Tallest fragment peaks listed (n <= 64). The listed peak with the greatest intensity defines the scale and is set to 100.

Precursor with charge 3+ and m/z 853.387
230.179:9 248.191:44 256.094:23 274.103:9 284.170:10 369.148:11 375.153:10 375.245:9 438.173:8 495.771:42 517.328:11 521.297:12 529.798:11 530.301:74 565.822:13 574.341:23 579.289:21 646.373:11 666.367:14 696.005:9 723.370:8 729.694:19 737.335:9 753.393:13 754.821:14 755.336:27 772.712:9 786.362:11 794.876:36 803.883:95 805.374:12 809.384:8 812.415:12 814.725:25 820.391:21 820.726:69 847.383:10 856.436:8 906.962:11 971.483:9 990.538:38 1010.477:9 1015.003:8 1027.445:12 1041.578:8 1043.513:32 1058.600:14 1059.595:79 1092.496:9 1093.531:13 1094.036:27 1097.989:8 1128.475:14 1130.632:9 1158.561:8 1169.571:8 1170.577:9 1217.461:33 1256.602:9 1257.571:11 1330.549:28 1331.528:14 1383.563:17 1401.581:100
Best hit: GSETGSETHESDLAPS[+79.9663]DK[+4.0251]EAPTPK[+4.0251]
P(correct): 0.98
Modifications: phosphorylation on S16, a SILAC label on K18 and a SILAC label on K24
Elemental formula: C101H153[2H]8N28O47P
Share of listed intensity explained: 52%
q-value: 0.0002
Protein: Protein PRRC2A (PRRC2A, P48634)
Protein positions: 1105-1128
Interpreted peaks:
  230.18 y2-H2O
  248.19 y2
  256.09 b3-H2O
  274.10 b3
  375.15 b4
  517.33 y5
  530.30 y10-H3PO4++
  565.82 y11-H3PO4++
  579.29 y10++
  646.37 y6
  820.73 precursor-H3PO4+++
  847.38 precursor-H2O+++
  856.44 y16-H3PO4++
  906.96 y17-H3PO4++
  971.48 y18-H3PO4++
  1015.00 y19-H3PO4++
  1043.51 y20-H3PO4++
  1059.60 y10-H3PO4
  1092.50 y20++
  1094.04 y21-H3PO4++
  1130.63 y11-H3PO4
  1158.56 y22-H3PO4++
  1217.46 b12
  1330.55 b13
  1383.56 b14-H2O
  1401.58 b14

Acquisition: Sample species: Homo sapiens. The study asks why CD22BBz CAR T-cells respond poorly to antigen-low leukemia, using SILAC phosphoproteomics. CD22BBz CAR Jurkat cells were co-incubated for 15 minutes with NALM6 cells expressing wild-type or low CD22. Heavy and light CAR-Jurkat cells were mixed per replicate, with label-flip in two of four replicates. Protease: trypsin. Fragmentation: HCD; instrument: Q Exactive HF-X.